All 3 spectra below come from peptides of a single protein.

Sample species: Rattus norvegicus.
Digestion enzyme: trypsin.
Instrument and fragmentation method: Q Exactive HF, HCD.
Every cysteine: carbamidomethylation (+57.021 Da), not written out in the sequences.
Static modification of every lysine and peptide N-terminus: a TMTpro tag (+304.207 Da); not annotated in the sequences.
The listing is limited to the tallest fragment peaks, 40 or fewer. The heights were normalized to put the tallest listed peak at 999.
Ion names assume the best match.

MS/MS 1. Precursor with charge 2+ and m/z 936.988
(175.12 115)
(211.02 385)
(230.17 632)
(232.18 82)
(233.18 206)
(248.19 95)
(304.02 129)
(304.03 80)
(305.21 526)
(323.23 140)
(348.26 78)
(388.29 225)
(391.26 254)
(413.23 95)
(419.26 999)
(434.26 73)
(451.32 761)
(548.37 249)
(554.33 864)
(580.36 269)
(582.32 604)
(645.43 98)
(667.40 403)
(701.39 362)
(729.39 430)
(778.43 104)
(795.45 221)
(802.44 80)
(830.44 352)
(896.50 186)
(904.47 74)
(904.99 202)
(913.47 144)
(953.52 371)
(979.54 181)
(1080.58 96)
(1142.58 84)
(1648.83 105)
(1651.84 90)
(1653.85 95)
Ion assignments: {"305.21": "intact tag", "391.26": "a1", "419.26": "b1", "451.32": "y1", "554.33": "a2", "580.36": "y2", "582.32": "b2", "667.40": "y3", "701.39": "a3", "729.39": "b3", "778.43": "y4-NH3", "795.45": "y4", "802.44": "a4", "830.44": "b4", "896.50": "y5", "904.99": "precursor-CH4SO 2+", "913.47": "b5-CH4SO", "979.54": "y6-CH4SO", "1080.58": "y7-CH4SO", "1142.58": "b7-CH4SO"}
Ranking:
#1 NYFTM(ox)TQSEK [99%]

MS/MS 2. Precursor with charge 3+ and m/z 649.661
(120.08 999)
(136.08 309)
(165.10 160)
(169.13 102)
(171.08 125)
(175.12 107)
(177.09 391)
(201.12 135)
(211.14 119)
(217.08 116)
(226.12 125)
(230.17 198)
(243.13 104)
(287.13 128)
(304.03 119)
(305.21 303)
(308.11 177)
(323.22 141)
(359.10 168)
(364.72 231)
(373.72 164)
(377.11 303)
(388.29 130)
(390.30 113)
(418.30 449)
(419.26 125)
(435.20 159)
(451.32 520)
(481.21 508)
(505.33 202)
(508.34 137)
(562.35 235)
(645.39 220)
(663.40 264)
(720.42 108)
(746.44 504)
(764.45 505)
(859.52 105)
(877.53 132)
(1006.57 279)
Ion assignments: {"120.08": "imm F", "177.09": "y2", "217.08": "int TD", "243.13": "int LE", "287.13": "y3-H2O", "305.21": "intact tag", "308.11": "int FC", "359.10": "int CTD-H2O", "377.11": "int CTD", "390.30": "a1", "418.30": "b1", "505.33": "b2", "562.35": "b3", "645.39": "b4-H2O", "663.40": "b4", "746.44": "b5-H2O", "764.45": "b5", "859.52": "b6-H2O", "877.53": "b6", "1006.57": "b7"}
Ranking:
#1 LSGTTLEFCTDIQSA [99%]

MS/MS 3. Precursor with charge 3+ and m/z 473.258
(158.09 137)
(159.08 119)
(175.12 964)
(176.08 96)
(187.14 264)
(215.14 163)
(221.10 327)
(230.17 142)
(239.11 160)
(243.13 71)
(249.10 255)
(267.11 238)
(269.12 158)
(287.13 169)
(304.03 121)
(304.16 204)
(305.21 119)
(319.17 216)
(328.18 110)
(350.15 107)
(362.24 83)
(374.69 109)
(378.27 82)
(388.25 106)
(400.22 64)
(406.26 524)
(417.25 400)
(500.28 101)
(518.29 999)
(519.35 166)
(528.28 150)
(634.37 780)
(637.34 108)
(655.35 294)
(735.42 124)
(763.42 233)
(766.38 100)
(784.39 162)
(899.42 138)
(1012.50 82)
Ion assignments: {"158.09": "y1-NH3", "175.12": "y1", "187.14": "int TL-CO", "215.14": "int TL", "221.10": "int HT-H2O", "239.11": "int HT", "243.13": "int LE", "249.10": "int EH-H2O", "267.11": "int EH", "287.13": "y2-NH3", "304.16": "y2", "305.21": "intact tag", "319.17": "y5-H2O 2+", "328.18": "y5 2+", "378.27": "a1", "400.22": "y3-NH3", "406.26": "b1", "417.25": "y3", "500.28": "y4-H2O", "518.29": "y4", "519.35": "b2", "634.37": "b3", "637.34": "y5-H2O", "655.35": "y5", "735.42": "a4", "763.42": "b4", "766.38": "y6-H2O", "784.39": "y6", "899.42": "y7", "1012.50": "y8"}
Ranking:
#1 TLDEHTLER [99%]

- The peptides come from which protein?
  Sulfotransferase 1B1 (Sult1b1, P52847).

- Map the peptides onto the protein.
  TLDEHTLER (215-223), NYFTMTQSEK (267-276), LSGTTLEFCTDIQSA (285-299).

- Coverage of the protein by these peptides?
  34 of 299 amino acid residues (11%).